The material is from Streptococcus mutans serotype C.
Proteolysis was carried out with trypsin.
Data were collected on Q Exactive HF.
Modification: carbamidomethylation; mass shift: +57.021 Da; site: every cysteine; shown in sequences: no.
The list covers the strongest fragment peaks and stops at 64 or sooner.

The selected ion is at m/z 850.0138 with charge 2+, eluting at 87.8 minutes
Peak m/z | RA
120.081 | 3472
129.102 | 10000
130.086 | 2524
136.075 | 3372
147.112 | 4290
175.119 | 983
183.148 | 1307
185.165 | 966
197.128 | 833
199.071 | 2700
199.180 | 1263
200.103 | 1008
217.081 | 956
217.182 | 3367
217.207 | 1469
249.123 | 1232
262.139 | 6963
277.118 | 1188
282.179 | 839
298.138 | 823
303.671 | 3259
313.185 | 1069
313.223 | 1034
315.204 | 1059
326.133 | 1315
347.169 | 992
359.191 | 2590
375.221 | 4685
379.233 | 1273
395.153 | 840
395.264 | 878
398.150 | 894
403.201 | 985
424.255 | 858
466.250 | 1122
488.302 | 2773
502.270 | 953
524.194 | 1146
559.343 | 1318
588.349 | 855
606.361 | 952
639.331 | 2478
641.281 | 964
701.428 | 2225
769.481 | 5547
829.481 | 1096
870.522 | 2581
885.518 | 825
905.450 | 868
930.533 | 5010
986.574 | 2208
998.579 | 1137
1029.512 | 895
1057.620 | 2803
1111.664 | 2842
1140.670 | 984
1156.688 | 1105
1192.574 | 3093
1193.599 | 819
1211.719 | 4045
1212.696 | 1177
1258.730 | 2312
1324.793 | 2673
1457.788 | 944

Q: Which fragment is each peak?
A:
mz,ion
147.112,y1
262.139,y2
375.221,y3
488.302,y4
559.343,y5
769.481,y7
870.522,y8
998.579,y9
1111.664,y10
1258.730,y11
313.223,b3
588.349,b5
701.428,b6
829.481,b7
930.533,b8
1140.670,b10
1211.719,b11
606.361,b11^2+
1324.793,b12
129.102,y1-H2O
130.086,y1-NH3
424.255,b4-NH3
200.103,int AQ
282.179,int PIA
313.185,int LAQ
347.169,int AQF
395.264,int PIAI
120.081,imm. F

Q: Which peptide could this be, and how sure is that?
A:
1. KLAQFLQTPIAIIDK 0.99

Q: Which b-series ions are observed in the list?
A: b3, b5, b6, b7, b8, b10, b11 and b12.

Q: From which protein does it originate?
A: Ribose-phosphate pyrophosphokinase 1 (prs1, Q8DWM2), residues 182 to 196.